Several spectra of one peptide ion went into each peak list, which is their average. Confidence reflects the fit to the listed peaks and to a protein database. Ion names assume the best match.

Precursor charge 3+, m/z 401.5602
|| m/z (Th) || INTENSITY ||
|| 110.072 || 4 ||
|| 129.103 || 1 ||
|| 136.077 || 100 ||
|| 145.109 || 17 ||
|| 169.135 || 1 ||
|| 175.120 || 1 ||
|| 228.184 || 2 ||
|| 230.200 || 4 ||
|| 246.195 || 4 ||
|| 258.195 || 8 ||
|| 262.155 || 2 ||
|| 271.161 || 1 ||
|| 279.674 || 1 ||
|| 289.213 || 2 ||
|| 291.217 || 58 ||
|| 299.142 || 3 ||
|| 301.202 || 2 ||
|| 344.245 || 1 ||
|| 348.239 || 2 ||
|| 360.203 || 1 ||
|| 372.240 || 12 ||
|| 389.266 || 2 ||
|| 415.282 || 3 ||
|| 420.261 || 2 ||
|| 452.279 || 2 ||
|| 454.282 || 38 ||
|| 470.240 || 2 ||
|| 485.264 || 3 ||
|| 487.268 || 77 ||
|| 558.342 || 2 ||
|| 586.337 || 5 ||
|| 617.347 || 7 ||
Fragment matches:
136.077: immonium Y
145.109: cleaved tag
230.200: a1
258.195: b1
291.217: y1
344.245: a2
372.240: b2
454.282: y2
470.240: b3-NH3
487.268: b3
558.342: a4
586.337: b4
617.347: y3
Sequence: [+144.1021]-LNDVYYK[+144.1021]
Certainty: 99%
Monoisotopic mass: 1201.6587 Da; Bond coverage: 6 of 6; Organism: Plasmodium falciparum; Order not shown by the fragments: none

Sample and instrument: Taxon: Plasmodium falciparum. Fragmented by HCD.